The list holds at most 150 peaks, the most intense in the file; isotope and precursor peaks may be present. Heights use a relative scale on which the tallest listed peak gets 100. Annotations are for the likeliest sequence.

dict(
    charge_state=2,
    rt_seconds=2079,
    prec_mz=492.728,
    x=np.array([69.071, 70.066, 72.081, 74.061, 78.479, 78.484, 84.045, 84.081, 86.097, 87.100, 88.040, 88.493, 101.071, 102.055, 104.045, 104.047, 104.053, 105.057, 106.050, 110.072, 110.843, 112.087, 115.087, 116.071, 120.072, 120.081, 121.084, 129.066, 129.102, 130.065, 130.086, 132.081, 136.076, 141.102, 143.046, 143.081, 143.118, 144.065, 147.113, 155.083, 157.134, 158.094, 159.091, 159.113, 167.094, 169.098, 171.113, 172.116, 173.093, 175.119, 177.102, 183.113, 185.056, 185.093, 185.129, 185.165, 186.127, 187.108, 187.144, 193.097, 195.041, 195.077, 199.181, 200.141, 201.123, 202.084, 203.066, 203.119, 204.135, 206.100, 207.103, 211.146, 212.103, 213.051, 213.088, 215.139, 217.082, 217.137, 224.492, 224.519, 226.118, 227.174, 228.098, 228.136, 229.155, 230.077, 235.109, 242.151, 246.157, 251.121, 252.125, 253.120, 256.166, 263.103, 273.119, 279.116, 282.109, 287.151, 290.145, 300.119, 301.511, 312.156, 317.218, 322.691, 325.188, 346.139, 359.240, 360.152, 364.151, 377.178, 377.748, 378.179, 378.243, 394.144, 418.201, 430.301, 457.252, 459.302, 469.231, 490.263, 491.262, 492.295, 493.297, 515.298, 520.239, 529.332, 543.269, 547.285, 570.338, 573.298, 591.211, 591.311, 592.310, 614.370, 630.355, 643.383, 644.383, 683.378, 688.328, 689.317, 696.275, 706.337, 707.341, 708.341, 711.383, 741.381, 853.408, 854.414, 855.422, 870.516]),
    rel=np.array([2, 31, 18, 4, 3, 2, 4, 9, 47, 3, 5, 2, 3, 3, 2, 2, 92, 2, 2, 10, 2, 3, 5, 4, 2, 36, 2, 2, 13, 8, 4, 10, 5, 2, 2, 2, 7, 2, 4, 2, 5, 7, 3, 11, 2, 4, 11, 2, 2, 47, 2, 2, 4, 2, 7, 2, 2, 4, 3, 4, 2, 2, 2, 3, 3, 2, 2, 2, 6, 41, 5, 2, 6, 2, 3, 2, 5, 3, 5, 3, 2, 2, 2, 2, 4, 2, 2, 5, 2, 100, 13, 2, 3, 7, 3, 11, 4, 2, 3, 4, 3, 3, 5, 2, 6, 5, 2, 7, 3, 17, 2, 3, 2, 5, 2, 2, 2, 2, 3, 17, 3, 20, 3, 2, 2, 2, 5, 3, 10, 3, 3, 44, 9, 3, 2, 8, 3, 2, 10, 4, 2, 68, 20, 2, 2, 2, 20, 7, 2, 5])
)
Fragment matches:
175.119  y1
290.145  y2
377.178  y3
490.263  y4
591.311  y5
706.337  y6
853.408  y7
279.116  b2
394.144  b3
158.094  y1-17
273.119  y2-17
360.152  y3-17
573.298  y5-18
287.151  y5-18^2
688.328  y6-18
689.317  y6-17
418.201  y7-18^2
251.121  a2
183.113  internal LS-18
185.056  internal SD-18
187.144  internal TL-28
201.123  internal LS
203.066  internal SD
215.139  internal TL
217.082  internal DT
235.109  internal FD-28
263.103  internal FD
346.139  internal FDT-18
364.151  internal FDT
74.061  imm(T)
86.097  imm(L/I)
88.040  imm(D)
104.053  imm(M)
112.087  imm(R-17)
120.081  imm(F)
87.100  imm(L/I) isotope
105.057  imm(M) isotope
121.084  imm(F) isotope
252.125  a2 isotope
378.179  y3 isotope
491.262  y4 isotope
592.310  y5 isotope
707.341  y6 isotope
708.341  y6 2nd isotope
854.414  y7 isotope
855.422  y7 2nd isotope
Assignment: MFDTLSDR
Reliability: 0.99
Next best: n/a
PTMs: none; Calculated monoisotopic mass: 983.4382 Da; Share of listed intensity explained: 59%; Bonds covered: 7 of 7; Precursor neutral mass: 983.441 Da

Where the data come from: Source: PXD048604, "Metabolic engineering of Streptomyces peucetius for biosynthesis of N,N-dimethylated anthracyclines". Sample from Streptomyces peucetius subsp. caesius. Digestion enzyme: trypsin. Instrument: Q Exactive HF; fragmentation: HCD.